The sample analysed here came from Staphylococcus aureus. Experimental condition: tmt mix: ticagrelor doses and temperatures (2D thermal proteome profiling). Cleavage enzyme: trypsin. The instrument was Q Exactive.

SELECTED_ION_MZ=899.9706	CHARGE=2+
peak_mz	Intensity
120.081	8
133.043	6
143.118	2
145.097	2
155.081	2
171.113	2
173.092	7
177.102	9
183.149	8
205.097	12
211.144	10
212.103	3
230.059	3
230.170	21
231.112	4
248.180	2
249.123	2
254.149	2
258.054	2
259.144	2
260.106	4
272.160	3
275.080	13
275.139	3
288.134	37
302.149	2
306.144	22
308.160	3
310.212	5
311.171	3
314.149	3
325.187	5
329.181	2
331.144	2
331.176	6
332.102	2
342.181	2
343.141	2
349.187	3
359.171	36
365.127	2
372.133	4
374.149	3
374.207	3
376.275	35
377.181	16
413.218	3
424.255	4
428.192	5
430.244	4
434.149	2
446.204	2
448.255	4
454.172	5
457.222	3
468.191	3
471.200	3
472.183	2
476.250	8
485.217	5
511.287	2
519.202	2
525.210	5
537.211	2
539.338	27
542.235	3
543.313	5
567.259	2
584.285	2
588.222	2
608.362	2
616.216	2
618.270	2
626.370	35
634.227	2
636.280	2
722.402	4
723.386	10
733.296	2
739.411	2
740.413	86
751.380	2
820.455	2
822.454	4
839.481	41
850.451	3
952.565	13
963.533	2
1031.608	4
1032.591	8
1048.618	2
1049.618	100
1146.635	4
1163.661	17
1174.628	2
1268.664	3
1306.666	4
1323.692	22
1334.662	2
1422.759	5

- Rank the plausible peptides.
  GFTAVC[Carbamidomethyl]NPLVNSYK[TMT6plex]
Reliability: secure
Other contenders: none close

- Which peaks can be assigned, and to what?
  - y1, 376.275
- y2, 539.338
- y3, 626.370
- y4, 740.413
- y5, 839.481
- y6, 952.565
- y7, 1049.618
- y8, 1163.661
- y9, 1323.692
- y10, 1422.759
- b2, 205.097
- b3, 306.144
- b4, 377.181
- b5, 476.250
- b6, 636.280
- y3-H2O, 608.362
- y4-H2O, 722.402
- y4-NH3, 723.386
- y5-NH3, 822.454
- y7-H2O, 1031.608
- y7-NH3, 1032.591
- y8-NH3, 1146.635
- y9-NH3, 1306.666
- b3-H2O, 288.134
- b4-H2O, 359.171
- b6-H2O, 618.270
- b7-NH3, 733.296
- a2, 177.102
- a4, 349.187
- a5, 448.255
- int. AV-CO, 143.118
- int. TA-CO, 145.097
- int. TA-H2O, 155.081
- int. AV, 171.113
- int. TA, 173.092
- int. PL-CO, 183.149
- int. PL, 211.144
- int. NP, 212.103
- int. FT-H2O, 231.112
- int. FT, 249.123
- int. TAV-H2O, 254.149
- int. VC[Carbamidomethyl], 260.106
- int. TAV, 272.160
- int. C[Carbamidomethyl]N, 275.080
- int. PLV, 310.212
- int. NPL, 325.187
- int. AVC[Carbamidomethyl], 331.144
- int. C[Carbamidomethyl]NP, 372.133
- int. VC[Carbamidomethyl]N, 374.149
- int. NPLV, 424.255
- int. VC[Carbamidomethyl]NP, 471.200
- int. C[Carbamidomethyl]NPL, 485.217
- int. PLVNS, 511.287
- immonium F, 120.081
- immonium C(cam), 133.043
- whole tag, 230.170